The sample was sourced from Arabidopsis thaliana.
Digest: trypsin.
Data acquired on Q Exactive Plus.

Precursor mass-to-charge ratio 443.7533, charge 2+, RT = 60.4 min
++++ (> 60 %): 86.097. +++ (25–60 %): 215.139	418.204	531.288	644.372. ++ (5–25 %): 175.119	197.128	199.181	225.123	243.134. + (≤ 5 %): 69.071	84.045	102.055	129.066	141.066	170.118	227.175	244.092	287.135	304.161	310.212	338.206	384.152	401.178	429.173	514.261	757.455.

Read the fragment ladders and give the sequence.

Precursor record: m/z 443.7533 | charge 2+ | neutral mass 885.492 Da.

From the C-terminus, the y series, with water plus one proton (19.018) as its origin:
y1 175.119: +156.101 = R
y2 304.161: +129.042 = E
y3 418.204: +114.043 = N
y4 531.288: +113.084 = L/I
y5 644.372: +113.084 = L/I
y6 757.455: +113.083 = L/I
Last y ion to whole peptide (MH+): 129.04 = E

Match = ELIINER, mass (calc.) = 885.492 Da. The ladders do not distinguish L from I.

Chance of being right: 0.99
Fragment matches:
| m/z | ion |
|---|---|
| 175.119 | y1 |
| 304.161 | y2 |
| 418.204 | y3 |
| 531.288 | y4 |
| 644.372 | y5 |
| 757.455 | y6 |
| 243.134 | b2 |
| 287.135 | y2-NH3 |
| 401.178 | y3-NH3 |
| 514.261 | y4-NH3 |
| 225.123 | b2-H2O |
| 338.206 | b3-H2O |
| 102.055 | a1 |
| 215.139 | a2 |
| 199.181 | LI-CO internal |
| 227.175 | LI internal |
| 244.092 | NE internal |
| 84.045 | immonium E-H2O |
| 86.097 | immonium L/I |